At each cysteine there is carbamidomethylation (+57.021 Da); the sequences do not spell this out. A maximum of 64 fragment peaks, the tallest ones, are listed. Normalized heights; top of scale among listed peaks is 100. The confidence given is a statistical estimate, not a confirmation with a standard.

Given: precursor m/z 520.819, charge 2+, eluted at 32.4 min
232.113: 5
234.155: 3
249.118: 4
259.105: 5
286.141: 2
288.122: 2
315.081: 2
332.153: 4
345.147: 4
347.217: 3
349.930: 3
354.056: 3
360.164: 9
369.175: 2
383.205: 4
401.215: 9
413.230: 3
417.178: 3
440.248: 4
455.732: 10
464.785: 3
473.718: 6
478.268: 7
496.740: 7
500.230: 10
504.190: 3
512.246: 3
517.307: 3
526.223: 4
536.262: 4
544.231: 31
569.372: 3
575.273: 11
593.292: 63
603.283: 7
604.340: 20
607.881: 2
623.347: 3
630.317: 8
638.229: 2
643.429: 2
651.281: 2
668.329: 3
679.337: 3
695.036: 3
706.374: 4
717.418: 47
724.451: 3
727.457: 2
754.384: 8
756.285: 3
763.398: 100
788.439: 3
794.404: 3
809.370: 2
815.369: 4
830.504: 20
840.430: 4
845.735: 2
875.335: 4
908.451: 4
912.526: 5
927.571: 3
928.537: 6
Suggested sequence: LPILSSLAAR
ID confidence: high, 99%
Other candidates: none close
PTMs: none
Chemical formula: C47H85N13O13
Calculated monoisotopic mass: 1039.6390 Da
Matched intensity: 18%
Bond coverage: 6 of 9
Species: Periconia digitata
Precursor neutral mass: 1039.623 Da
Residues the ladder does not order: S6-L7, A8-R10
Identified fragments: 517.307 -> y5, 604.340 -> y6, 717.418 -> y7, 830.504 -> y8, 927.571 -> y9, 724.451 -> b7

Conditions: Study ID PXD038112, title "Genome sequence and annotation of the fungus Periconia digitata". Material from Periconia digitata was analysed. Enzymatic digestion was performed using trypsin. The instrument was timsTOF Pro.